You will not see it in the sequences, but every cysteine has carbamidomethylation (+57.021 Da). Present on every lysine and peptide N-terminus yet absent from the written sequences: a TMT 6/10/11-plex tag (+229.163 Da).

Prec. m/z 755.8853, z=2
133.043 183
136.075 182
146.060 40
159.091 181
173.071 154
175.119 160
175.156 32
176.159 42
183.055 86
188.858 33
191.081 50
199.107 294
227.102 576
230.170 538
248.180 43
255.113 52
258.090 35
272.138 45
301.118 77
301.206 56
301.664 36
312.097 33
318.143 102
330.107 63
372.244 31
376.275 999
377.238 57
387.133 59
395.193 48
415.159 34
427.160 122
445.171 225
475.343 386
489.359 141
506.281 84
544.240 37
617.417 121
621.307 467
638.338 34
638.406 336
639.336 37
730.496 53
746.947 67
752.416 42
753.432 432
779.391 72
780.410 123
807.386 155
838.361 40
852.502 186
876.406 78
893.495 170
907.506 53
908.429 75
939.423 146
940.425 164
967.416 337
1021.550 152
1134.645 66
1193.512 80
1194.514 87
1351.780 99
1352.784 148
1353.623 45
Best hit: AAMFEEIWER
Confidence: strong, 90%
Mods: only the fixed ones; Elemental formula: C66[13C]4H104N15[15N]O19S; Monoisotopic mass: 1509.7489 Da; Intensity explained: 14%; Taxon: Oceanidesulfovibrio marinus; Precursor neutral mass: 1509.756 Da
Assigned peaks:
ion	m/z
whole tag	230.170
immonium W	159.091
y1	175.119
y9-17 iso1	1194.514
y9-17	1193.512
b6	908.429
b5	779.391
b1	301.206
b2	372.244

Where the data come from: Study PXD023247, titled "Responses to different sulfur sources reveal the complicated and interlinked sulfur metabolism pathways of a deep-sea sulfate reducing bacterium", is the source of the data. Biological source: Oceanidesulfovibrio marinus. The sample: run type: fraction series; strain: CS1; material: cells. The proteins were cleaved with trypsin. Data were collected with HCD fragmentation on Q Exactive Plus.